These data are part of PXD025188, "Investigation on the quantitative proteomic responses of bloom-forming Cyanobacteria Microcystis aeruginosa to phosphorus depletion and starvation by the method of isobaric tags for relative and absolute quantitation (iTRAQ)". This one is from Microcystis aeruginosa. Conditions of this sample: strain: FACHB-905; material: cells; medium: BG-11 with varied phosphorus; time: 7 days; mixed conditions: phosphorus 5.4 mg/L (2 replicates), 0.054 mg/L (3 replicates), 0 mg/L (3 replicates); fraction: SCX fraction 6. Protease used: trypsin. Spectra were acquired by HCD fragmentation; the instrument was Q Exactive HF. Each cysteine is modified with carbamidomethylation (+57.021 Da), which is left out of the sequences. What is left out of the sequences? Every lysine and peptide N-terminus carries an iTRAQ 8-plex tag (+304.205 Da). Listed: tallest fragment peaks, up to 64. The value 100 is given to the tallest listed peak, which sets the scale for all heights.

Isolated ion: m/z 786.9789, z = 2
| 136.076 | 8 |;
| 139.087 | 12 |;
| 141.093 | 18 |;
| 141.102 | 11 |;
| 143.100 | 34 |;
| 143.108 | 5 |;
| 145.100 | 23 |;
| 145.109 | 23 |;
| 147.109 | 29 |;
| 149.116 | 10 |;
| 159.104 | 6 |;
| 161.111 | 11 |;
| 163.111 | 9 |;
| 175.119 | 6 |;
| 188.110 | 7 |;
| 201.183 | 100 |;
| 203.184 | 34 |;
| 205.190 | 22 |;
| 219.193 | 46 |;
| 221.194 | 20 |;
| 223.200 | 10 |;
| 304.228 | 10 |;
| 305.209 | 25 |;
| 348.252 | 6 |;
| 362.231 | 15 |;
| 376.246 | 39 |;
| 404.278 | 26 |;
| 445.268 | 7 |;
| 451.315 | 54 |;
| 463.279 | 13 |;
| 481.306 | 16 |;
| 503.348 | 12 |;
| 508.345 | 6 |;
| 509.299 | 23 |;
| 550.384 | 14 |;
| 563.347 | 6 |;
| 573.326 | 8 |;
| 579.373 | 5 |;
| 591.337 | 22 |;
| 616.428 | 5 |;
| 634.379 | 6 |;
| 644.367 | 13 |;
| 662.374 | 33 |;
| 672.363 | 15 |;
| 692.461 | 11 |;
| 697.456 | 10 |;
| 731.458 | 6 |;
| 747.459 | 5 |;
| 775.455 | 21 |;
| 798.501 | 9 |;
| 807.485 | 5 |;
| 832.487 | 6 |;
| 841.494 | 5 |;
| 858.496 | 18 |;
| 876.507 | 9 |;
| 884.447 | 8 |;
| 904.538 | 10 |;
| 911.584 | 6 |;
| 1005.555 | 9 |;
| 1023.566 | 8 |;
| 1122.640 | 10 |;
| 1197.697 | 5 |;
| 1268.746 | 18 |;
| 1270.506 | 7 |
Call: ASQALTFVK
Estimated probability: 0.99
Elemental formula: C58[13C]14H121N17[15N]2O19; Intensity explained: 35%; Cleavages seen: 8 of 8; Source protein: L-glutamate gamma-semialdehyde dehydrogenase (putA, B0JY14); Protein positions: 486-494; Neutral mass: 1571.943 Da; Order not shown by the fragments: none
Interpreted peaks:
ion	m/z
y1	451.315
y2	550.384
y3	697.456
y4	798.501
y5	911.584
y8	1197.697
b1	376.246
b2	463.279
b3	591.337
b4	662.374
b5	775.455
b6	876.507
b7	1023.566
b8	1122.640
b2-H2O	445.268
b3-H2O	573.326
b4-H2O	644.367
b6-H2O	858.496
b7-H2O	1005.555
a1	348.252
a3	563.347
a4	634.379
a5	747.459
whole tag	305.209